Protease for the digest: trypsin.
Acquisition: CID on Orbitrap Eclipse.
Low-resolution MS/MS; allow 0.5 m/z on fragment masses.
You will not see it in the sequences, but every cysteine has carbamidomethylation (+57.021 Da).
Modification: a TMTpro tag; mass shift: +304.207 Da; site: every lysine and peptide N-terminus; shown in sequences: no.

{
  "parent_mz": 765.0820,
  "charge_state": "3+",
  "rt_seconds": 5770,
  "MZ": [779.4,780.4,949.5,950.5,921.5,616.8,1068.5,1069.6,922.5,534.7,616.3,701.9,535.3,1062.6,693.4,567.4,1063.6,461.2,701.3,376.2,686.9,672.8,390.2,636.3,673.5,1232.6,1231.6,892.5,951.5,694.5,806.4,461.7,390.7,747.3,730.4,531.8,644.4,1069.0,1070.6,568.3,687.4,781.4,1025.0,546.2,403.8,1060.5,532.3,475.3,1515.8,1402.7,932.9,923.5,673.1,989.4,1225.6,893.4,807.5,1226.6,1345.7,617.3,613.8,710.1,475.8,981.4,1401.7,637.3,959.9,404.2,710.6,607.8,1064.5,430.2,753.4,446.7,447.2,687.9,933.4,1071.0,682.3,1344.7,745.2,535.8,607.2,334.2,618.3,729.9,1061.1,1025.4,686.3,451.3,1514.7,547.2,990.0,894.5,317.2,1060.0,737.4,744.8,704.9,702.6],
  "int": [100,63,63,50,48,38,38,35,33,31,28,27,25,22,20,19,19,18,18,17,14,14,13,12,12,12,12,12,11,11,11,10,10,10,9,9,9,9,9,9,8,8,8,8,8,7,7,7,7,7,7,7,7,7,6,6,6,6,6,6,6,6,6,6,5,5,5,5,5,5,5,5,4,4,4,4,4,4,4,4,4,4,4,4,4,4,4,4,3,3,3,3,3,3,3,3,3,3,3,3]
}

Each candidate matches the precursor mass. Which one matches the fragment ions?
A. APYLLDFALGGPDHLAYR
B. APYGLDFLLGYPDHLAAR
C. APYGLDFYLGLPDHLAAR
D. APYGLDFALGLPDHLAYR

The peptide is APYGLDFYLGLPDHLAAR (C). b and y ions matched in the spectrum: 4 for A, 22 for B, 31 for C and 12 for D.

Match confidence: secure, 99%
Assigned peaks: y3 = 317.2, b1 = 376.2, y7^2 = 390.2, y4 = 430.2, y8^2 = 446.7, b6^2 = 461.2, y9^2 = 475.3, y10^2 = 531.8, y14^3 or b7^2 = 534.7, y5 = 567.4, y5+i = 568.3, b8^2 = 616.3, b3 = 636.3, b3+i = 637.3, b9^2 = 672.8, y6 = 682.3, y12^2 = 686.9, b4 = 693.4, b4+i = 694.5, b10^2 = 701.3, y7 = 779.4, y7+i = 780.4, b5 or b12^2 = 806.4, y8 = 892.5, y8+i = 893.4, b6 = 921.5, b6+i = 922.5, y9 = 949.5, b16^2 = 1025.0, y10 = 1062.6, b7 = 1068.5, y11 = 1225.6, y11+i = 1226.6, b8 = 1231.6, b9 = 1344.7, b10 = 1401.7